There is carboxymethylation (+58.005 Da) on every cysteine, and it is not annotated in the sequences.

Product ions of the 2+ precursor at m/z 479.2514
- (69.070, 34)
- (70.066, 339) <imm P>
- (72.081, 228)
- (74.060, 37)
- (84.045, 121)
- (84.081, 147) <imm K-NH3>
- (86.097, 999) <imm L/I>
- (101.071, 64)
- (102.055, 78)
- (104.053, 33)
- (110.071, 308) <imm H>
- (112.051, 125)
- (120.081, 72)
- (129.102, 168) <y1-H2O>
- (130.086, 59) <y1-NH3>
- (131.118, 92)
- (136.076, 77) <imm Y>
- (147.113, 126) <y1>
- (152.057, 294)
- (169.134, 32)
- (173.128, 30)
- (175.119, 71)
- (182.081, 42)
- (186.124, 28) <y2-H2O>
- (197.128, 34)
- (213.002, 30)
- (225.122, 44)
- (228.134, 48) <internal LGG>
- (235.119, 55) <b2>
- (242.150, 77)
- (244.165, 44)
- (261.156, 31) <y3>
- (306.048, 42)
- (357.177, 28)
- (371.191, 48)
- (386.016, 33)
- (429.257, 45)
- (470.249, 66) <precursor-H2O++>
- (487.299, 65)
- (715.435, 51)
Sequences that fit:
1. HPWYLGGK: 0.90
Theoretical neutral mass: 956.4868 Da; Matched intensity: 56%; Cleavages seen: 3 of 7; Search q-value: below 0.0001; Observed mass: 956.488 Da

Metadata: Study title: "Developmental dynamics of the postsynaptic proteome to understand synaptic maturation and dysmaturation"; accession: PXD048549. Organisms in this study: Callithrix jacchus and Mus musculus. Experimental condition: health: normal; time: adult; extract: postsynaptic density fraction. Protein digestion was performed with trypsin. Instrument used: Q Exactive HF-X. Fragmentation used: HCD.